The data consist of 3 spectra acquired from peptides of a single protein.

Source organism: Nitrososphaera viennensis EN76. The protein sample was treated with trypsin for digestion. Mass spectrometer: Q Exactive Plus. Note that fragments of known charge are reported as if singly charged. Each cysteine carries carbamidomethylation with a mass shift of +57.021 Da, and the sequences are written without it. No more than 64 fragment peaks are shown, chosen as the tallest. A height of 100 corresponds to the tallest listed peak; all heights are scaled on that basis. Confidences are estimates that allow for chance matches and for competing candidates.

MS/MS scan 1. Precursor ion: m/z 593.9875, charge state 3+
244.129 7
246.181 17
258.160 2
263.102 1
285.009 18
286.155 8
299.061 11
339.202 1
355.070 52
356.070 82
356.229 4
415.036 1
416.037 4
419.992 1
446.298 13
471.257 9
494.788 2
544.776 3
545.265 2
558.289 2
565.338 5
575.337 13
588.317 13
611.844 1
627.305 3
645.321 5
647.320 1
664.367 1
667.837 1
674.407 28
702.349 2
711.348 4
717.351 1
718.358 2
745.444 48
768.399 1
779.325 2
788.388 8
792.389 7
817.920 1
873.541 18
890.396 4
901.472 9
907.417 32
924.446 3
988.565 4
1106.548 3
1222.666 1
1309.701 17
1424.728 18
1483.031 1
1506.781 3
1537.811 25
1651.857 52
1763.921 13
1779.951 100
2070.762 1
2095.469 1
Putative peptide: KNIDSSFDKAVESIVK
Posterior probability: 0.99
Assigned peaks: 246.181 y2, 446.298 y4, 575.337 y5, 674.407 y6, 745.444 y7, 873.541 y8, 988.565 y9, 494.788 y9 2+, 1222.666 y11, 611.844 y11 2+, 1309.701 y12, 1424.728 y13, 1537.811 y14, 1651.857 y15, 356.229 b3, 471.257 b4, 558.289 b5, 645.321 b6, 792.389 b7, 907.417 b8, 1106.548 b10, 667.837 b12 2+, 711.348 b13 2+, 817.920 y15-NH3 2+, 339.202 b3-NH3, 627.305 b6-H2O, 890.396 b8-NH3, 544.776 b10-H2O 2+, 545.265 b10-NH3 2+, 702.349 b13-H2O 2+, 588.317 prec-NH3 3+, 1779.951 prec, 244.129 int. DK, 263.102 int. FD

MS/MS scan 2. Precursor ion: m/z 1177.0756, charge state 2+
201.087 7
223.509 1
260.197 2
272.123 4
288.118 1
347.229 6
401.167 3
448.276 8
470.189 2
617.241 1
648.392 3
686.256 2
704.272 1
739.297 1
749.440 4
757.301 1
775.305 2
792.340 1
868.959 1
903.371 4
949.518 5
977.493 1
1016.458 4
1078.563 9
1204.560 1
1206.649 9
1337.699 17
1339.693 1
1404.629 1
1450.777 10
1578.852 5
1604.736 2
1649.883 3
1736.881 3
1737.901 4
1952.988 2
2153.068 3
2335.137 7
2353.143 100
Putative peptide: AEAESESAQIMKEAETSLTSIK
Posterior probability: 0.99
Assigned peaks: 260.197 y2, 347.229 y3, 448.276 y4, 648.392 y6, 749.440 y7, 949.518 y9, 1078.563 y10, 1206.649 y11, 1337.699 y12, 1450.777 y13, 1578.852 y14, 1649.883 y15, 868.959 y16 2+, 1952.988 y18, 2153.068 y20, 201.087 b2, 272.123 b3, 401.167 b4, 617.241 b6, 704.272 b7, 775.305 b8, 903.371 b9, 1016.458 b10, 1404.629 b13, 470.189 b5-H2O, 686.256 b7-H2O, 757.301 b8-H2O, 2353.143 prec, 288.118 int. AES

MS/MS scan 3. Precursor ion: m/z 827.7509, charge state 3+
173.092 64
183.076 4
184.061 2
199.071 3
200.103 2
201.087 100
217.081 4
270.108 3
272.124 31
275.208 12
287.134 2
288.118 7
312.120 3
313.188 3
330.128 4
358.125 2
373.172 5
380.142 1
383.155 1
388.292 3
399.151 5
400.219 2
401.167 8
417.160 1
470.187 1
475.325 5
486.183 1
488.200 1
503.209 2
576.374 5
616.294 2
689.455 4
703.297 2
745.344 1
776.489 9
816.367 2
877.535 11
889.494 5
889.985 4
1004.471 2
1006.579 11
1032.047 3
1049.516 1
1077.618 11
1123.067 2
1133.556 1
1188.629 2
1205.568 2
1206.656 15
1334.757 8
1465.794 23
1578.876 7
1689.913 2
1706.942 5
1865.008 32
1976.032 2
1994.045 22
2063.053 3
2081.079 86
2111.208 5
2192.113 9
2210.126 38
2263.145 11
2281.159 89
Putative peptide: AEAESESAQIMKEAETSLTSIKK
Posterior probability: 0.99
Assigned peaks: 275.208 y2, 388.292 y3, 475.325 y4, 576.374 y5, 689.455 y6, 776.489 y7, 877.535 y8, 1006.579 y9, 1077.618 y10, 1206.656 y11, 1334.757 y12, 1465.794 y13, 1578.876 y14, 1706.942 y15, 889.494 y16 2+, 1865.008 y17, 1994.045 y18, 2081.079 y19, 2210.126 y20, 2281.159 y21, 201.087 b2, 272.124 b3, 401.167 b4, 488.200 b5, 1689.913 y15-NH3, 1976.032 y18-H2O, 2063.053 y19-H2O, 1032.047 y19-H2O 2+, 2192.113 y20-H2O, 2263.145 y21-H2O, 183.076 b2-H2O, 383.155 b4-H2O, 470.187 b5-H2O, 173.092 a2, 373.172 a4, 199.071 int. ES-H2O, 200.103 int. AQ, 217.081 int. ES, 270.108 int. AES-H2O, 287.134 int. SAQ, 288.118 int. AES, 312.120 int. EAE-H2O, 313.188 int. AQI, 330.128 int. EAE, 400.219 int. SAQI, 417.160 int. EAES

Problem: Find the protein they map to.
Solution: Uncharacterized protein (NVIE_018270, A0A060HSE2).

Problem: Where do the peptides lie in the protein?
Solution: AEAESESAQIMKEAETSLTSIK (76-97), AEAESESAQIMKEAETSLTSIKK (76-98), KNIDSSFDKAVESIVK (98-113).

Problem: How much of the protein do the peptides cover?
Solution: The peptides include 38 of the 143 residues of the protein (27%).